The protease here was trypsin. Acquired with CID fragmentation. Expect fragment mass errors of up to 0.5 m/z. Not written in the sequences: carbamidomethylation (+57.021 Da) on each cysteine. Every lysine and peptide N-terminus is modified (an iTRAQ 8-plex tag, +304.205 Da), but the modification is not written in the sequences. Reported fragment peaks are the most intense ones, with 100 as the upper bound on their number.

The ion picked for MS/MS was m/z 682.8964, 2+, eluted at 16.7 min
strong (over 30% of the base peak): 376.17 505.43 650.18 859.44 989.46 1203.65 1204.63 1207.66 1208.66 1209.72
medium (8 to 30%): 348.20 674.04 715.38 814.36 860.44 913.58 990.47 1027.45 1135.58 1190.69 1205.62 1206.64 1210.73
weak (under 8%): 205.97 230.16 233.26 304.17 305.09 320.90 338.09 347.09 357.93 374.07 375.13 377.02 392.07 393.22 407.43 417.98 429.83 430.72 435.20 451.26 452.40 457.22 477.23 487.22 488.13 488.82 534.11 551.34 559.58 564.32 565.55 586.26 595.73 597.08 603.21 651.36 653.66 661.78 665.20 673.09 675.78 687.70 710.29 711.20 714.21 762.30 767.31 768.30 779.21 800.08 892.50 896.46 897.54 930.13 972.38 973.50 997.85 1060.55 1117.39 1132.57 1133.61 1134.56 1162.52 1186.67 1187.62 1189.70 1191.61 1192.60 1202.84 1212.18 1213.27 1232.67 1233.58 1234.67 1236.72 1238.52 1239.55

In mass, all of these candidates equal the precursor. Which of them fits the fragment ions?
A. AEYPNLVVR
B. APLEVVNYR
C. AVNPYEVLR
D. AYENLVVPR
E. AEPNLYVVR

Option B: APLEVVNYR. Matched b and y ions stand at 6 for A, 14 for B, 3 for C, 3 for D and 6 for E.

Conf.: 99%
Annotated peaks: 338.09 = y2 | 348.20 = a1 | 376.17 = b1 | 377.02 = b1+i | 435.20 = y3-NH3 | 534.11 = y4-NH3 | 551.34 = y4 | 586.26 = b3 | 650.18 = y5 | 651.36 = y5+i | 674.04 = p-H2O^2 | 715.38 = b4 | 762.30 = y6-NH3 | 779.21 = y6 | 814.36 = b5 | 892.50 = y7 | 913.58 = b6 | 972.38 = y8-NH3 | 973.50 = y8-NH3+i | 989.46 = y8 | 990.47 = y8+i | 1027.45 = b7 | 1190.69 = b8 | 1191.61 = b8+i